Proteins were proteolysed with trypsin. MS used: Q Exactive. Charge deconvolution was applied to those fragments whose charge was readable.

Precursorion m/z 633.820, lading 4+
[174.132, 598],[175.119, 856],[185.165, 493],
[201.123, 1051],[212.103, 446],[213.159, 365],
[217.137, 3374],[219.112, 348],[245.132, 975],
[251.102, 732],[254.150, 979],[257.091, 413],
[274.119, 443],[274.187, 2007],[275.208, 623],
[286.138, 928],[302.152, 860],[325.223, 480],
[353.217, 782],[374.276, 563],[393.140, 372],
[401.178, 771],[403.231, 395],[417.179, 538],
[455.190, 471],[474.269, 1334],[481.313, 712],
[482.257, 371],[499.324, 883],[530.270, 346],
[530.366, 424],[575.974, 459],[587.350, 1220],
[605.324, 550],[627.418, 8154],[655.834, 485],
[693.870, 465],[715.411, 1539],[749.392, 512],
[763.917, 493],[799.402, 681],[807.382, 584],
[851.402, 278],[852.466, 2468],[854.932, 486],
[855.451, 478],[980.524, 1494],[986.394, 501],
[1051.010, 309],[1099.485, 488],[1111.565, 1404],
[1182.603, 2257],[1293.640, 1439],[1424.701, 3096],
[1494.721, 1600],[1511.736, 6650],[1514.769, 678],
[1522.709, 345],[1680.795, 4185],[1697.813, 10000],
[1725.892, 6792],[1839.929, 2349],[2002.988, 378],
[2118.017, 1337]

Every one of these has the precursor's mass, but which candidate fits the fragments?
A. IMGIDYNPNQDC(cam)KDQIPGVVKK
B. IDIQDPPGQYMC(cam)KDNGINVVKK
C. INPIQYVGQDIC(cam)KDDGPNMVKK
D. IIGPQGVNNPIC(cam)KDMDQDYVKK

A, IMGIDYNPNQDC(cam)KDQIPGVVKK.

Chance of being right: 99%
Peak labels: 627.42 (y6), 1725.89 (y15), 217.14 (a2), 1839.93 (y16), 2118.02 (y18), 254.15 (int. PGV), 245.13 (b2), 286.14 (int. GID), 302.15 (b3), 353.22 (int. PGVV), 481.31 (int. PGVVK), 275.21 (y2), 807.38 (b7), 374.28 (y3), 417.18 (int. MGID), 749.39 (y13-NH3 2+), 854.93 (y15-NH3 2+), 455.19 (int. PNQD), 693.87 (y12 2+), 575.97 (y15 3+), 530.37 (y5), 2002.99 (y17), 393.14 (int. DYN), 530.27 (b5), 1051.01 (y18-NH3 2+)